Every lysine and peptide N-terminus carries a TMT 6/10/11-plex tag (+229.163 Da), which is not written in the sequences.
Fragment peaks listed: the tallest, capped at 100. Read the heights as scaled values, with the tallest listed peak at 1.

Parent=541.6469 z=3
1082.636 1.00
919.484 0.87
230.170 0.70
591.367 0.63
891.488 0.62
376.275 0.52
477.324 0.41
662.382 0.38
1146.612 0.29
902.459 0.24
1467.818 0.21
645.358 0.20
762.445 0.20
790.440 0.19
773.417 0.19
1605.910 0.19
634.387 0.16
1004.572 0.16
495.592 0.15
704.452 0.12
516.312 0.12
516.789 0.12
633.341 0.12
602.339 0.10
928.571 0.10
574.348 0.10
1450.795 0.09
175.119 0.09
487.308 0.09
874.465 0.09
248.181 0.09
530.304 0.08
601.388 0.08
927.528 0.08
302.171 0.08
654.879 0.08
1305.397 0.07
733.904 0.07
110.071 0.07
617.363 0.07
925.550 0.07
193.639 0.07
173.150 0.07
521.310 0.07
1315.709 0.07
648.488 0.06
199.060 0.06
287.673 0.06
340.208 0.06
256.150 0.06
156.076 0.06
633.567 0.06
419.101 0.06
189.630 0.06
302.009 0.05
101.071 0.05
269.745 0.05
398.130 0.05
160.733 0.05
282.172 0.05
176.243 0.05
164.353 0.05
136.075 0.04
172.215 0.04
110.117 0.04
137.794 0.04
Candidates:
1. RFEQEINTK [0.99]
PTMs: only the fixed ones; Formula: C66[13C]8H121N17[15N]2O21; Theoretical neutral mass: 1621.9194 Da; Precursor error: -0.3 ppm; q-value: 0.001; Source protein: non-specific serine/threonine protein kinase (STK10, A0A8C0PY59); Location: 596-604; Measured neutral mass: 1621.919 Da; Stretches of unproven order: F2-E3
Peak assignments:
101.071	immonium Q
193.639	b1^2+
230.170	cleaved tag
287.673	y3-NH3^2+
376.275	y1
477.324	y2
516.312	b2-NH3
516.789	b6^2+
591.367	y3
634.387	a3
645.358	b3-NH3
662.382	b3
704.452	y4
762.445	a4
773.417	b4-NH3
790.440	b4
891.488	a5
902.459	b5-NH3
919.484	b5
1146.612	b7

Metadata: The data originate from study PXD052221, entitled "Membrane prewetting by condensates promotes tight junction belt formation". This one is from Canis lupus familiaris. Experimental condition: strain: MDCK-II. The sample was digested using trypsin. Instrument | Orbitrap Fusion Lumos.